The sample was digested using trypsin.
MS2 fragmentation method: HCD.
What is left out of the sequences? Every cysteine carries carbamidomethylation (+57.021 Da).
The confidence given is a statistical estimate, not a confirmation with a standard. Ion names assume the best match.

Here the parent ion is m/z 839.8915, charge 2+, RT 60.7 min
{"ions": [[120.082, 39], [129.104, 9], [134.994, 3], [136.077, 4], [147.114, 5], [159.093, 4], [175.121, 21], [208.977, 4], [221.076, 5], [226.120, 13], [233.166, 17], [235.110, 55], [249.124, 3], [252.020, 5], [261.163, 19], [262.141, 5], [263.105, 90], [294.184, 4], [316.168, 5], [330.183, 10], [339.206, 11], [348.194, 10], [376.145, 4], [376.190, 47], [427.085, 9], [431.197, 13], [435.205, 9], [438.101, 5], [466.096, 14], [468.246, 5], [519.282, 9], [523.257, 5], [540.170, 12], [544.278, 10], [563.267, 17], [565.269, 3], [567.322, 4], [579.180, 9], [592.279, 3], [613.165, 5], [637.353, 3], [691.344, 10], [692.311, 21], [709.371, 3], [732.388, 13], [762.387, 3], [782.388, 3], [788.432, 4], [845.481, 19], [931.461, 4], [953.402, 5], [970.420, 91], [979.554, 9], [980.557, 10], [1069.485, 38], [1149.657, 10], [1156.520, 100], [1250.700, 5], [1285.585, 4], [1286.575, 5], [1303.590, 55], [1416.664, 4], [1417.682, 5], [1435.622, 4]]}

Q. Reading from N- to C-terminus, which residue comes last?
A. Arginine, i.e. R.

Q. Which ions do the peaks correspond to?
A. 120.08 is immonium F, 175.12 is y(1), 233.17 is FL-CO internal, 235.11 is a(2), 261.16 is FL internal, 263.11 is b(2), 348.19 is a(3), 376.19 is b(3), 435.21 is y(3), 523.26 is b(4), 563.27 is y(4), 592.28 is b(5)-H2O, 691.34 is b(6)-H2O, 692.31 is y(5), 953.40 is y(7)-NH3, 970.42 is y(7), 1069.49 is y(8), 1156.52 is y(9), 1285.59 is y(10)-H2O, 1286.58 is y(10)-NH3, 1303.59 is y(10), 1416.66 is y(11)

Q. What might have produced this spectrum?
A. DFLFSVMFEQMER
Conf.: probable, 90%

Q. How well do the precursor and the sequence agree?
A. Theory gives m/z 839.8838; the error is then +9.1 ppm.

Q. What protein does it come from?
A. Calcium uptake protein 2, mitochondrial (MICU2, Q8IYU8), residues 108 to 120.

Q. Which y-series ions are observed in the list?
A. y1, y3, y4, y5, y7, y8, y9, y10 and y11.

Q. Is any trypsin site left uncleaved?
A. Zero missed sites.